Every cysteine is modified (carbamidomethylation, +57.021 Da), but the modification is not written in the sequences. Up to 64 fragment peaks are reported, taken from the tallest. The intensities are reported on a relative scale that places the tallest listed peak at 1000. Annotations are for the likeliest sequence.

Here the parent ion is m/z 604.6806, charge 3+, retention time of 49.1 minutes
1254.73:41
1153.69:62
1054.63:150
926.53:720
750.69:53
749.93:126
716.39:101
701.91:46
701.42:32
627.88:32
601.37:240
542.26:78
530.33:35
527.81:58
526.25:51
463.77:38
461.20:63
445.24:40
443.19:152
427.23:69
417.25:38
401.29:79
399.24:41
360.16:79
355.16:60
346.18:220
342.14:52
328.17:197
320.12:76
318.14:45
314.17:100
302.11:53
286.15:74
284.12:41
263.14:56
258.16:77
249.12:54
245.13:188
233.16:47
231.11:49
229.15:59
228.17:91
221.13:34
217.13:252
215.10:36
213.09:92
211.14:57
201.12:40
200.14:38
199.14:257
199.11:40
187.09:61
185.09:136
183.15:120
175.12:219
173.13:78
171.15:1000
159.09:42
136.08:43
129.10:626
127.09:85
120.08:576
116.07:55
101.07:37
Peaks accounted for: 175.12 = y1 +R, 401.29 = y3 +LL, 530.33 = y4 +E, 601.37 = y5 +A, 716.39 = y6 +D, 926.53 = y8 +PI, 463.77 = y8++, 1054.63 = y9 +K, 527.81 = y9++, 1153.69 = y10 +V, 627.88 = y11++ +T, 701.42 = y12++ +F, 749.93 = y13++ +P, 199.14 = b2 +VV, 314.17 = b3 +D, 171.15 = a2, 173.13 = internal TV-CO, 183.15 = internal PI-CO, 185.09 = internal DP-CO, 201.12 = internal TV, 211.14 = internal PI, 213.09 = internal DP, 215.10 = internal VD, 217.13 = internal PF-CO, 221.13 = internal FT-CO, 228.17 = internal VK, 231.11 = internal FT-H2O, 245.13 = internal PF, 249.12 = internal FT, 328.17 = internal PFT-H2O, 346.18 = internal PFT, 360.16 = internal DPF, 445.24 = internal PFTV, 461.20 = internal DPFT, 526.25 = internal PIDAE, 120.08 = F immonium
Match: VVDPFTVKPIDAELLR
Certainty: 99%
Alternative assignments: nothing close
Mods: none
Molecular formula: C84H138N20O24
Monoisotopic mass: 1811.0193 Da
Precursor mass error: +0.4 ppm
Cleavages seen: 12 of 15
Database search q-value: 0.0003

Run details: Sample from Macrostomum lignano. Recorded for this sample: strain: DV1. The proteins had been digested by trypsin. The instrument was Q Exactive, and the fragmentation method was HCD.